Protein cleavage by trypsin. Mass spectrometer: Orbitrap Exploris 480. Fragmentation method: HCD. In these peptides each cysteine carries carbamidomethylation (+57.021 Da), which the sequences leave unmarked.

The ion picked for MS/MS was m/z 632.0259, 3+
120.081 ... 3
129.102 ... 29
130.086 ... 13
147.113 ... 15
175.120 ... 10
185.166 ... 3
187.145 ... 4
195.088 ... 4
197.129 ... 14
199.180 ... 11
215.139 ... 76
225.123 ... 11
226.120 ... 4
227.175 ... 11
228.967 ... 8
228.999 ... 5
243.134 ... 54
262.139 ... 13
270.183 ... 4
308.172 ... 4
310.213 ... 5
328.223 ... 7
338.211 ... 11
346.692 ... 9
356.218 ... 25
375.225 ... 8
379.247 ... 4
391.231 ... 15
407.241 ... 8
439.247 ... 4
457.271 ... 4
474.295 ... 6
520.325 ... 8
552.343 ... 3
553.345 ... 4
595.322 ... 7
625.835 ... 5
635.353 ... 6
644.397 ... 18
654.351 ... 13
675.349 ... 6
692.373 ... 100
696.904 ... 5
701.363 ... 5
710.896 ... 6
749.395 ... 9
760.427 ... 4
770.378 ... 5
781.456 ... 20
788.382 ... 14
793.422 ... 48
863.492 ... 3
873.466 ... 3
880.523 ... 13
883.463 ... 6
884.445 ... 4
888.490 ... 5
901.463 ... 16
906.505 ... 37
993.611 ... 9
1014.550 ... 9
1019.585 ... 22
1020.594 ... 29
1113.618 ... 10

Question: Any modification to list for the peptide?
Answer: No.

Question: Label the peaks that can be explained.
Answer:
mz,ion
147.11,y(1) +K
262.14,y(2) +D
375.23,y(3) +L
474.30,y(4) +V
644.40,y(6) +GL
781.46,y(7) +H
391.23,y(7)^2
880.52,y(8) +V
993.61,y(9) +L
457.27,b(5)
788.38,b(8) +EDS
901.46,b(9) +I
1014.55,b(10) +L
1113.62,b(11) +V
625.84,b(12)^2 +H
654.35,b(13)^2 +G
710.90,b(14)^2 +L
760.43,b(15)^2 +V
129.10,y(1)-H2O
130.09,y(1)-NH3
863.49,y(8)-NH3
226.12,b(3)-NH3
770.38,b(8)-H2O
883.46,b(9)-H2O
884.45,b(9)-NH3
873.47,a(9)
270.18,int. GLV
308.17,int. HGL
407.24,int. LVHG

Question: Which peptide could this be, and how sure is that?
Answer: {"KGGTIEDSILVHGLVLDK": "99%"}

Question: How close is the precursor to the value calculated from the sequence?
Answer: Computed m/z 632.0263, giving -0.7 ppm error.

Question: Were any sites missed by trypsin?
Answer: Total missed: 1 (after K1).

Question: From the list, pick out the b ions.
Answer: b5, b8, b9, b10, b11, b12, b13, b14 and b15.